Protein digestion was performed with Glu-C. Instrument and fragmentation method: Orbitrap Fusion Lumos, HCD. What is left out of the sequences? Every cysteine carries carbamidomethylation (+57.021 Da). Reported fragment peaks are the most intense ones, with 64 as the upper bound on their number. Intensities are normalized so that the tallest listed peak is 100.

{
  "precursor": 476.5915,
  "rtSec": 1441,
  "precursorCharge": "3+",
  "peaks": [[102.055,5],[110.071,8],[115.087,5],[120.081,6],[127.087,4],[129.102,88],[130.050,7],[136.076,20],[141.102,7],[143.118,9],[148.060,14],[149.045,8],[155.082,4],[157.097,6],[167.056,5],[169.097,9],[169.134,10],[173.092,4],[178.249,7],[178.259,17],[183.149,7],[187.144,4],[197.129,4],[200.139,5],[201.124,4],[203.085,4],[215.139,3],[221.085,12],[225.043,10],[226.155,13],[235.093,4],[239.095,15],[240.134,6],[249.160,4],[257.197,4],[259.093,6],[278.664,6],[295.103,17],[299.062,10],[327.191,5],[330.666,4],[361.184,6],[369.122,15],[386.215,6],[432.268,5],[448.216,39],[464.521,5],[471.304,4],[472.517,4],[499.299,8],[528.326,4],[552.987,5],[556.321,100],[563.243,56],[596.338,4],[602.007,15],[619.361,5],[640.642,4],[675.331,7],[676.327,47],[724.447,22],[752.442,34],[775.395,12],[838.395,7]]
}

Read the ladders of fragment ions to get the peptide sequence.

The neutral mass calculated from the precursor m/z 476.5915 and charge 3+ is 1426.753 Da.

y series, C-terminal end first, starting from the mass of water plus a proton (19.018):
y1 148.060: +129.042 = E
y3 361.184: +213.124 = maybe G + R, or N + V; order not shown
y4 448.216: +87.032 = S
y5 563.243: +115.027 = D
y6 676.327: +113.084 = L/I
y7 775.395: +99.068 = V
What remains between the final y ion and the whole peptide (MH+)? 652.36 = an open gap

For the b series, read from the N-terminus and start from a proton (1.007):
b? 386.215: +385.208 = an open gap
b? 499.299: +113.084 = L/I
b? 556.321: +57.022 = G
b? 752.442: +196.121 = maybe P + V; order not shown

Given the precursor mass, the b ion at 556.321 and the y ion at 775.395 break bonds that are 97.05 apart: P

Sequence with mass gaps: {385.208}LGPVLDS{213.124}E. L is written for L/I.

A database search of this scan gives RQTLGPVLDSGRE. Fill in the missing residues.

RQT accounts for the 385.208 gap (calc. 385.207).
GR accounts for the 213.124 gap (calc. 213.123).
The peptide's calculated mass is 1426.753 Da.

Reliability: very strong
Peak assignments: 556.32 b5, 563.24 y5, 676.33 y6, 448.22 y4, 752.44 b7, 724.45 a7, 148.06 y1, 775.40 y7, 169.13 int PV-CO, 499.30 b4, 130.05 y1-H2O, 386.22 b3, 361.18 y3, 278.66 b5++, 102.06 imm E, 327.19 b6++, 187.14 int TL-CO, 155.08 int GP, 471.30 a4, 528.33 a5, 127.09 int GP-CO, 197.13 int PV, 215.14 int TL